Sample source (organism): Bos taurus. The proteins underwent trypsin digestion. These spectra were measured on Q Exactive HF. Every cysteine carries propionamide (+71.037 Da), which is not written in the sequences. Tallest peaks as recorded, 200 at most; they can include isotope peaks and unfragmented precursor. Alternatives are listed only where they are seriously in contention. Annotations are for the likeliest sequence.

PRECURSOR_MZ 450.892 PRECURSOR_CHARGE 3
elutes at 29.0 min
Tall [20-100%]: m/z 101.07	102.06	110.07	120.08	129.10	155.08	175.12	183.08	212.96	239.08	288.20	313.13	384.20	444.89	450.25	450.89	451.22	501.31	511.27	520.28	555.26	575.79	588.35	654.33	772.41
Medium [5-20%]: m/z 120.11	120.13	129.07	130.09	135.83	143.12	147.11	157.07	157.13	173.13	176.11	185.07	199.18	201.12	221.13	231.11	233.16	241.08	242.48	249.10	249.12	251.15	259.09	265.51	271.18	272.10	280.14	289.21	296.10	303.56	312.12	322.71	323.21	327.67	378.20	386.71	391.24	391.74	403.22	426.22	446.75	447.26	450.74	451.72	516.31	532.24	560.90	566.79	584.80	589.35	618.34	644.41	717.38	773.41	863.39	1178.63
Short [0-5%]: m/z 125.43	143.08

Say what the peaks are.
imm(Q)	101.07
imm(E)	102.06
imm(H)	110.07
a2+	155.08
y1+	175.12
b2+	183.08
y2-NH3+	271.18
y2+	288.20
y2+ iso1	289.21
b3+	312.12
y5++	322.71
y5++ iso1	323.21
y6++	391.24
y6++ iso1	391.74
y3+	403.22
parent-H2O+++	444.89
y7-H2O++	446.75
parent+++	450.89
y8-H2O++	511.27
y4+	516.31
y8++	520.28
b9++	532.24
y9-H2O++	575.79
y9++	584.80
y5+	644.41

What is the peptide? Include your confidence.
#1 [-17.0265]-QAEEEHKIDLR (confidence 0.99)

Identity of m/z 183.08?
Ion: b2+. m/z: 183.08. Corresponds to the first 2 residues (QA), charge 1+.

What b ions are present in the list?
b2, b3 and b9.

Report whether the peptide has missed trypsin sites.
It contains 1, located after K7.